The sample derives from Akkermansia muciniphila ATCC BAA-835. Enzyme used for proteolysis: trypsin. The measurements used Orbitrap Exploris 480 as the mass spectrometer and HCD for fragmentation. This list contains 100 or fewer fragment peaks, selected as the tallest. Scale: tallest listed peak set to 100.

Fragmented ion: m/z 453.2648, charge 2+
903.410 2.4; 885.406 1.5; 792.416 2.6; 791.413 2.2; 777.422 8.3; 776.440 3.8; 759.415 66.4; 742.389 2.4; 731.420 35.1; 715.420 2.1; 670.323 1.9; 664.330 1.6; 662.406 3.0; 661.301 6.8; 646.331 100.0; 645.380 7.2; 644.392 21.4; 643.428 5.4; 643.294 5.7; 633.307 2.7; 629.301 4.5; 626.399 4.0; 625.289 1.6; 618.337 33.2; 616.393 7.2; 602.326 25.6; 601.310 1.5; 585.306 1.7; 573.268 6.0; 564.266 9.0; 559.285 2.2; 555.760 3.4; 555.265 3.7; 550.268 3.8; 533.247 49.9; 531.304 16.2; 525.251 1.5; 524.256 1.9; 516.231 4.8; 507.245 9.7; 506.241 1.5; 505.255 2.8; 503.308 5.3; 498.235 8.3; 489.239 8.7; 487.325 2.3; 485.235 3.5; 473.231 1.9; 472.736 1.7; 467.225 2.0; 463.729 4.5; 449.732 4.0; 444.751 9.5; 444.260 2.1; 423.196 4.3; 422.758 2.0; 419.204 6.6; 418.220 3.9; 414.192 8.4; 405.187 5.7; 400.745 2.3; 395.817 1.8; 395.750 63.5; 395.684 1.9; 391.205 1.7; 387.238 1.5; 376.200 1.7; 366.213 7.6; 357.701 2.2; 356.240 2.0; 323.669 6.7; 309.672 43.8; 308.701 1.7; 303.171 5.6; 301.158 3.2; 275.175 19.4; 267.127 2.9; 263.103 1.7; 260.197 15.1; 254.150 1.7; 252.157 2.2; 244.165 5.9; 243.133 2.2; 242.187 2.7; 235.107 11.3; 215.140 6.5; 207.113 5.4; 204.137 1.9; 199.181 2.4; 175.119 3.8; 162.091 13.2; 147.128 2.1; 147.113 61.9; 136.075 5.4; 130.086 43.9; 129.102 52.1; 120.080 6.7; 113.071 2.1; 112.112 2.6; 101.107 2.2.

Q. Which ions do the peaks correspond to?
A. {"646.331": "b5", "759.415": "b6", "395.750": "y6²⁺", "147.113": "y1", "129.102": "y1-H2O", "533.247": "b4", "130.086": "y1-NH3", "731.420": "a6", "618.337": "a5", "531.304": "int FRNL", "260.197": "y2", "235.107": "a2", "444.751": "parent-NH3²⁺", "323.669": "b5²⁺", "120.080": "Imm-F", "419.204": "b3", "244.165": "y4²⁺", "643.428": "y5", "629.301": "b5-NH3", "626.399": "y5-NH3", "418.220": "int FRN", "267.127": "b4²⁺", "505.255": "a4", "242.187": "y2-H2O", "742.389": "b6-NH3", "487.325": "y4", "101.107": "Imm-K", "444.260": "parent-H2O²⁺", "391.205": "a3", "263.103": "b2", "387.238": "y6-NH3²⁺"}

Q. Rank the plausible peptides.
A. {"DFRNLLK": 0.99}

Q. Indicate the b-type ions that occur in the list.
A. b2, b3, b4, b5 and b6.